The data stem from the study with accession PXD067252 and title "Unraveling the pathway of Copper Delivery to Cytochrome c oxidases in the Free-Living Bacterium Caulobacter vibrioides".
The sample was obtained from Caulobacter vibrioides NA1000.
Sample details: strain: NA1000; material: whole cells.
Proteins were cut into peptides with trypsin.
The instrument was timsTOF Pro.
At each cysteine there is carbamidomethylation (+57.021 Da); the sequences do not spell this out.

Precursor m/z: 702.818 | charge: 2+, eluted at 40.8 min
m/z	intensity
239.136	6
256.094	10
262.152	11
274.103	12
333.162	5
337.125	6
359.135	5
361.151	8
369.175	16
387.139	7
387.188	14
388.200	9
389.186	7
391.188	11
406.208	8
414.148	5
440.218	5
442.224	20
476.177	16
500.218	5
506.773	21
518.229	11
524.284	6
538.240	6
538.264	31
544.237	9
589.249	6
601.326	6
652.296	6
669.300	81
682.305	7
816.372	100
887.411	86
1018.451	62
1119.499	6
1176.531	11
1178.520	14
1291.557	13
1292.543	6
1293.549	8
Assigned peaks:
256.094	internal DGT-H2O
262.152	y2
274.103	internal DGT
369.175	b4-H2O
387.188	b4
500.218	b5-H2O
518.229	b5
538.264	y4
669.300	y5
816.372	y6
887.411	y7
1018.451	y8
1119.499	y9
1176.531	y10
1291.557	y11
Putative IDs:
1. IDGTMAFMFESR (confidence 99%)
PTMs: none; Formula: C61H93N15O19S2; Backbone bonds with an ion: 9 of 11; Species: Caulobacter vibrioides; Order not shown by the fragments: F9-E10, S11-R12